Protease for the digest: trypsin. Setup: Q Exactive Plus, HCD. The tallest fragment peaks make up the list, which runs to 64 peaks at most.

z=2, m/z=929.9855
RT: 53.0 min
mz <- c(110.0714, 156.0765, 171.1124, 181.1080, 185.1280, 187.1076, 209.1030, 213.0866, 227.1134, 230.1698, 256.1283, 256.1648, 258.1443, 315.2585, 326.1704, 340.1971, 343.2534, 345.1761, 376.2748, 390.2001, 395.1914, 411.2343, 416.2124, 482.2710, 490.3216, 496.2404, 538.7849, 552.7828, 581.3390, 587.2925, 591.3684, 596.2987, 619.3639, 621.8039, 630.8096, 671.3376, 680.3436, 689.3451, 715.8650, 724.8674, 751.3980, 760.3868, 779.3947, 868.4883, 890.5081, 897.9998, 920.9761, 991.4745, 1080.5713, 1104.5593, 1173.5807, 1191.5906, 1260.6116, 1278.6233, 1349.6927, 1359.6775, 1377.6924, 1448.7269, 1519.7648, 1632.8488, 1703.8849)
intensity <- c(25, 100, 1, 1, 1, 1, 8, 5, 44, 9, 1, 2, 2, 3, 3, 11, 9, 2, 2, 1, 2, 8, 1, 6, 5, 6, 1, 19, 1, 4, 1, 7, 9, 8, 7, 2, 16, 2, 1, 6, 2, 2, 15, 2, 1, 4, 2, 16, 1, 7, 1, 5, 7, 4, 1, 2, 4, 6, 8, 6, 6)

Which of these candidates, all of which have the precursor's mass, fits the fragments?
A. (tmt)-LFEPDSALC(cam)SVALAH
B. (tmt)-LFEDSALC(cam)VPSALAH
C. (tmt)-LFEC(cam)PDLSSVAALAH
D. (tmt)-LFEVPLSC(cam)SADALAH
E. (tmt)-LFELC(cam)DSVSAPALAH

Result: C, (tmt)-LFEC(cam)PDLSSVAALAH. Ion matches (b and y): 11 for A, 11 for B, 21 for C, 11 for D and 11 for E.

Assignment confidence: near certain, 99%
Fragment annotation: y1 = 156.08, y2 = 227.11, y3 = 340.20, y4 = 411.23, y5 = 482.27, y6 = 581.34, y9 = 868.49, y11 = 1080.57, b1 = 343.25, b2 = 490.32, b3 = 619.36, b4 = 779.39, b6 = 991.47, b7 = 1104.56, b8 = 1191.59, b9 = 1278.62, b10 = 1377.69, b11 = 1448.73, b12 = 1519.76, b13 = 1632.85, b14 = 1703.88, y2-H2O = 209.10, b8-H2O = 1173.58, b9-H2O = 1260.61, b10-H2O = 1359.68, a1 = 315.26, a3 = 591.37, a4 = 751.40, a10 = 1349.69, parent-H2O++ = 920.98, internal VA = 171.11, internal AL = 185.13, internal SV = 187.11, internal PD = 213.09, internal AAL = 256.16, internal SVA = 258.14, internal PDL = 326.17, internal SSVA = 345.18, immonium H = 110.07, intact tag = 230.17